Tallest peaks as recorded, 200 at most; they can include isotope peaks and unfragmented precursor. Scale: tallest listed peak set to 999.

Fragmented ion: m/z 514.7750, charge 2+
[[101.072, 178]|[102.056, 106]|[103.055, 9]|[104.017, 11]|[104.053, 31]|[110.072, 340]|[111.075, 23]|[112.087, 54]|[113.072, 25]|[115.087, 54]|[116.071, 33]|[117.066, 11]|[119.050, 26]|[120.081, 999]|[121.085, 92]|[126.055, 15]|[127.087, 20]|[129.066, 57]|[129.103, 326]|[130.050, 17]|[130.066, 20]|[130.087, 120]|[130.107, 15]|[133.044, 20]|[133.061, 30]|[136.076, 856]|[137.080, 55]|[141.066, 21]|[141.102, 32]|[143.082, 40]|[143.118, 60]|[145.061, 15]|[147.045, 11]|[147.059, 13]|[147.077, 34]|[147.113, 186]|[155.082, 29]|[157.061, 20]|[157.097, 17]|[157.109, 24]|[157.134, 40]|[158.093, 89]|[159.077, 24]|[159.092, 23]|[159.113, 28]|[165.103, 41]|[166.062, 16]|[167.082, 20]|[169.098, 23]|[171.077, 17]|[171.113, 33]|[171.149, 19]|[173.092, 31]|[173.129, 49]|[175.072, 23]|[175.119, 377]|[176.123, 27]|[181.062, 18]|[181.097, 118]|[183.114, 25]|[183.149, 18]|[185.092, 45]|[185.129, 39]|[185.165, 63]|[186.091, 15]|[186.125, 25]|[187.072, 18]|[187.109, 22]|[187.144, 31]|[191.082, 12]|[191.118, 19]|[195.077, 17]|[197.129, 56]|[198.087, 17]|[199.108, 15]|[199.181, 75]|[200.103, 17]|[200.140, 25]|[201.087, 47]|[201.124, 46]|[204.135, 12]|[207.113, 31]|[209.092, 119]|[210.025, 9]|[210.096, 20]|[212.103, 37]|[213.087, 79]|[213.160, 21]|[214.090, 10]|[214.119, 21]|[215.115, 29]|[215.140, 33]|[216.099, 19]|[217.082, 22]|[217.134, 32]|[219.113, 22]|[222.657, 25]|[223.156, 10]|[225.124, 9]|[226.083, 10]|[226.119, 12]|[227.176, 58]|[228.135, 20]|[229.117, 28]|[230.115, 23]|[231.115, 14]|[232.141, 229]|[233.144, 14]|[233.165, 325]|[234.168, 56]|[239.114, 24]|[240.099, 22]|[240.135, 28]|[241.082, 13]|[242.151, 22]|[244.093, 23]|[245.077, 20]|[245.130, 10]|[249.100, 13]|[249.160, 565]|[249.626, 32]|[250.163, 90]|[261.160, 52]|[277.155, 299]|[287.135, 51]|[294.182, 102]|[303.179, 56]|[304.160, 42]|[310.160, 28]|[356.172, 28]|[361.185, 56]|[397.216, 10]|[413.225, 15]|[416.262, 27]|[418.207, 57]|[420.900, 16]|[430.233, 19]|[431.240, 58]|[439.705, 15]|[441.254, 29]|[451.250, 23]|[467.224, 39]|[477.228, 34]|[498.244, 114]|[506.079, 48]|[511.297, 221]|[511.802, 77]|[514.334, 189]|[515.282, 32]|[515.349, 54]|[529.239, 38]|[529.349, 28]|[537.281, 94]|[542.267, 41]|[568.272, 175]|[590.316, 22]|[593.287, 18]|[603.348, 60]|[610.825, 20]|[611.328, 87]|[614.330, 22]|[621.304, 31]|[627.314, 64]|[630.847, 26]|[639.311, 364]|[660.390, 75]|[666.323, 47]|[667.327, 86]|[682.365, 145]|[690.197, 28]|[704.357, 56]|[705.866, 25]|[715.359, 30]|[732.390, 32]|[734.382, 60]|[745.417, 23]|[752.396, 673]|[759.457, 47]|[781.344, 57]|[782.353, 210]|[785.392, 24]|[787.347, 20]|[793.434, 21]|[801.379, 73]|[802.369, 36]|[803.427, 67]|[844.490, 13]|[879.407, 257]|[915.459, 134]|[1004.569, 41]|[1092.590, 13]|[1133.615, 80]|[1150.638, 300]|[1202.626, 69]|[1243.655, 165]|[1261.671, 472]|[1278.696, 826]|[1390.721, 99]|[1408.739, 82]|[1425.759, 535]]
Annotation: {"175.119": "y1+", "304.160": "y2+", "467.224": "y3+", "568.272": "y4+", "639.311": "y5+", "752.396": "y6+", "915.459": "y7+", "277.155": "b2+", "157.109": "y1-H2O+", "158.093": "y1-NH3+", "287.135": "y2-NH3+", "621.304": "y5-H2O+", "734.382": "y6-H2O+", "249.160": "a2+", "102.056": "imm. E", "112.087": "imm. R-NH3", "136.076": "imm. Y", "137.080": "imm. Y isotope", "176.123": "y1+ isotope", "250.163": "a2+ isotope"}
First choice: LYIATYER, high, 99%
Modifications: none
Calculated mass: 1027.5338 Da
Precursor mass error: +1.6 ppm
Protein match: Uncharacterized protein (Tb11.01.5240, Q382H0)

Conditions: In terms of species, the sample is from Trypanosoma brucei. Sample conditions: material: cells; time: bloodstream form. Digestion was done with trypsin. MS used: Q Exactive. Charge deconvolution was applied to those fragments whose charge was readable.